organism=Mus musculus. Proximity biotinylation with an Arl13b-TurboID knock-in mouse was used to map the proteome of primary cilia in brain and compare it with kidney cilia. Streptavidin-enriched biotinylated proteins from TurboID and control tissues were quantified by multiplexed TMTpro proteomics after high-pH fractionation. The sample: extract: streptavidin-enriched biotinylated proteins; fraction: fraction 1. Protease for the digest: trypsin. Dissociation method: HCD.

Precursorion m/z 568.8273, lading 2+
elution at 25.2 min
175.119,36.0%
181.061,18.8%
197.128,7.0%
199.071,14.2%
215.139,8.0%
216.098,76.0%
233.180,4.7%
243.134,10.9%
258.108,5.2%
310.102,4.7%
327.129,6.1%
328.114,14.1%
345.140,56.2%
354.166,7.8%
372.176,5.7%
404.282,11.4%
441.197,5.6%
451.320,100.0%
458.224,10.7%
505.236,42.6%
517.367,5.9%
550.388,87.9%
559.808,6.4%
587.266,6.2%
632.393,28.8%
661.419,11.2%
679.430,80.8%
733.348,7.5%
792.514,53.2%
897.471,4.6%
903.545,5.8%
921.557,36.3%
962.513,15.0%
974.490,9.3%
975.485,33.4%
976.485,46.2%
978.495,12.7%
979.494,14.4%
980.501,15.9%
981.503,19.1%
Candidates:
* SQELEVK[+304.2071] (prob. 99%)
Mods: a TMTpro tag on K7 | Calculated mass: 1135.6409 Da | Explained intensity: 64% | Bonds covered: 5 of 6 | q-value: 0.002 | Protein match: Cytoplasmic dynein 1 heavy chain 1 (Dync1h1, Q9JHU4) | Protein's organism: Mus musculus | Order not fixed by the main ion series: S1-Q2
Assigned peaks: 451.32 y1, 550.39 y2, 679.43 y3, 216.10 b2, 345.14 b3, 792.51 y4, 921.56 y5, 199.07 b2-NH3, 328.11 b3-NH3, 661.42 y3-H2O, 243.13 internal-EL, 458.22 b4, 215.14 internal-EL-CO, 354.17 internal-ELE-H2O, 587.27 b5, 327.13 b3-H2O, 903.55 y5-H2O, 372.18 internal-ELE, 441.20 b4-NH3, 258.11 internal-QE